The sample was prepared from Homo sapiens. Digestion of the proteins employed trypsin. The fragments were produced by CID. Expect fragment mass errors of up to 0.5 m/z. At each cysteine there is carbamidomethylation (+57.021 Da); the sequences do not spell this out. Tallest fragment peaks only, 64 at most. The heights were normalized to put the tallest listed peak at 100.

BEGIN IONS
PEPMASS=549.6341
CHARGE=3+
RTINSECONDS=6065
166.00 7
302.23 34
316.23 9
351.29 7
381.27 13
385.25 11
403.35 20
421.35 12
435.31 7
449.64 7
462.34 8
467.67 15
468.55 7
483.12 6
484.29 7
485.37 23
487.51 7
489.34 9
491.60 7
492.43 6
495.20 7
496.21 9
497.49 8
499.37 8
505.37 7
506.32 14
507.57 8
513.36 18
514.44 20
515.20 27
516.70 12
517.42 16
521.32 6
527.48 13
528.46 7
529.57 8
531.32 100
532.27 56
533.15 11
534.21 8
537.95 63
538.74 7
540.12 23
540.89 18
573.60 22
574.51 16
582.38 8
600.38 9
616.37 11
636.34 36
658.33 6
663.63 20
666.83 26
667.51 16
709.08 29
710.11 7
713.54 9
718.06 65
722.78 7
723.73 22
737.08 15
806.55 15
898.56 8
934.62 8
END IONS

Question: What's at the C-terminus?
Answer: Arginine, R.

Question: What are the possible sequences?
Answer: VITGQTLQGLSNLM(+15.99)R
Match confidence: 0.99

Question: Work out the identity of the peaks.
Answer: 421.35 -> b8(2+); 435.31 -> y3; 467.67 -> y8(2+); 497.49 -> b10-H2O(2+); 499.37 -> b5; 506.32 -> b10(2+); 531.32 -> y4-H2O; 582.38 -> b6-H2O; 600.38 -> b6; 636.34 -> y5; 663.63 -> b13(2+); 667.51 -> y12(2+); 713.54 -> b7; 718.06 -> y13(2+); 737.08 -> b14(2+); 806.55 -> y7; 898.56 -> b9; 934.62 -> y8

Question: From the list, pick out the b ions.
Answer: b5, b6, b7, b8, b9, b10, b13 and b14.